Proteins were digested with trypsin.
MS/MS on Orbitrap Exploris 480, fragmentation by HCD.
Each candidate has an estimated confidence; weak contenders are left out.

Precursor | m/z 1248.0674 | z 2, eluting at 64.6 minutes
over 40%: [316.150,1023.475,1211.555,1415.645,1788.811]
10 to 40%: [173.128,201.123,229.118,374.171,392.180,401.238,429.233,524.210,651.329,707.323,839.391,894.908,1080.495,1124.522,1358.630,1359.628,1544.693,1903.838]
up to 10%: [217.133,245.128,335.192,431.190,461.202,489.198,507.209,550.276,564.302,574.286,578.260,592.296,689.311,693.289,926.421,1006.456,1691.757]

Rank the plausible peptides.
SLDLYDPFEGFSTPSGMTNTTSK
Confidence in the match: secure

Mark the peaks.
- 173.128: a2
- 201.123: b2
- 217.133: internal-PF-CO
- 229.118: internal-LD
- 245.128: internal-PF
- 316.150: b3
- 335.192: y3
- 374.171: internal-PFE
- 392.180: internal-DLY
- 401.238: a4
- 429.233: b4
- 431.190: internal-PFEG
- 489.198: internal-DPFE
- 507.209: internal-DLYD
- 564.302: a5
- 574.286: b5-H2O
- 578.260: internal-PFEGF
- 592.296: b5
- 651.329: y6
- 689.311: b6-H2O
- 707.323: b6
- 839.391: y8
- 894.908: y17²⁺
- 926.421: y9
- 1006.456: y10-NH3
- 1023.475: y10
- 1080.495: b9
- 1124.522: y11
- 1211.555: y12
- 1358.630: y13
- 1359.628: y13 M+1
- 1415.645: y14
- 1544.693: y15
- 1691.757: y16
- 1788.811: y17
- 1903.838: y18

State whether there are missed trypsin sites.
None were missed.